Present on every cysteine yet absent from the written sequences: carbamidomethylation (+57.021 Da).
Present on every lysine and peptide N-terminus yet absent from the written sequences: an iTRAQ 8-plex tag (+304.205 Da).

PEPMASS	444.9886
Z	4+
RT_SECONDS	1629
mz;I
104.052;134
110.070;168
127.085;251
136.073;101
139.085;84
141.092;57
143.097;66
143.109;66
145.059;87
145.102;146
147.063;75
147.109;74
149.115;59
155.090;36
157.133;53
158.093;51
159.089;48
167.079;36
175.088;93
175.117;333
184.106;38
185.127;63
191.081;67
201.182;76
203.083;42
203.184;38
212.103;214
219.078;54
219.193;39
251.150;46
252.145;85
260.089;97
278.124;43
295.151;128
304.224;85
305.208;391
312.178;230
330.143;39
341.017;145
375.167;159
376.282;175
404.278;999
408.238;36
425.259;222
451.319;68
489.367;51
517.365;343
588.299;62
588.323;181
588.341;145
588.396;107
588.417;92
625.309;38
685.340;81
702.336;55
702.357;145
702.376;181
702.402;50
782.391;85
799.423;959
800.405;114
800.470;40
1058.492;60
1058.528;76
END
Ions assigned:
104.05: imm(M)
110.07: imm(H)
136.07: imm(Y)
145.06: internal-SG
157.13: internal-LA-CO
158.09: y1-NH3
175.09: internal-AM-CO
175.12: y1
184.11: internal-PN-CO
185.13: internal-LA
203.08: internal-AM
212.10: internal-PN
219.08: internal-MS
251.15: internal-LH
295.15: y2-NH3
305.21: whole tag
312.18: y2
375.17: internal-PNY
376.28: a1
404.28: b1
408.24: y3-NH3
425.26: y3
489.37: a2
517.37: b2
588.32: y4
588.40: b3
625.31: internal-PNYLH
685.34: y5-NH3
702.38: y5
782.39: y6-NH3
799.42: y6
1058.49: y9
Proposed sequence: VLAMSGDPNYLHR
Match probability: 0.99
Calculated mass: 1775.9295 Da; Species: Felis catus; Measured neutral mass: 1775.925 Da

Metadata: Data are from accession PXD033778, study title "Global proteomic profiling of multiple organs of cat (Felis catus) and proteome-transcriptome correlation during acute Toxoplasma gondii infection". Source species: Felis catus. Sample details: time: 7 days post-infection. The sample was digested using trypsin. Recorded on TripleTOF 5600.